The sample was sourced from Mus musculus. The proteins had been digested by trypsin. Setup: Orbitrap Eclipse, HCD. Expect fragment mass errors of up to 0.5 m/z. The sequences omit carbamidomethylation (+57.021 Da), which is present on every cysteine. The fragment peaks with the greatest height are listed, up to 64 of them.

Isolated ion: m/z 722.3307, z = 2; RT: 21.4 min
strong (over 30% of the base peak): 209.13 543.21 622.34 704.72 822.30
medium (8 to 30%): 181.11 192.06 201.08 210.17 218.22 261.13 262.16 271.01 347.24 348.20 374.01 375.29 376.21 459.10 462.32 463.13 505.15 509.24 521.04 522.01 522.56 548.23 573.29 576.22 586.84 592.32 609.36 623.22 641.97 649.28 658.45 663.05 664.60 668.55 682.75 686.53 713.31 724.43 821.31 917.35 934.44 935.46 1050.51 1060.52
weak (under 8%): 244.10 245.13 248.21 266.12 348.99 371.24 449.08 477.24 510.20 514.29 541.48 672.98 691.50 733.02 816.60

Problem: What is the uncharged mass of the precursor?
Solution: By the relation M = (m/z − 1.00728) × 2, M is 1442.647 Da.

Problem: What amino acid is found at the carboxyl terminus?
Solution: Arginine, R.

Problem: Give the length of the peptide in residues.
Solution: Number of residues: 13.

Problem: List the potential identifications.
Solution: EAPTQCDVPPSSR [0.99]

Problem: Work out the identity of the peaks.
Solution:
b2	201.08
y2-H2O	244.10
y2-NH3	245.13
a4	371.24
b5-H2O	509.24
y9-H2O 2+	514.29
y5	543.21
y11 2+	622.34
p-H2O 2+	713.31
y8	917.35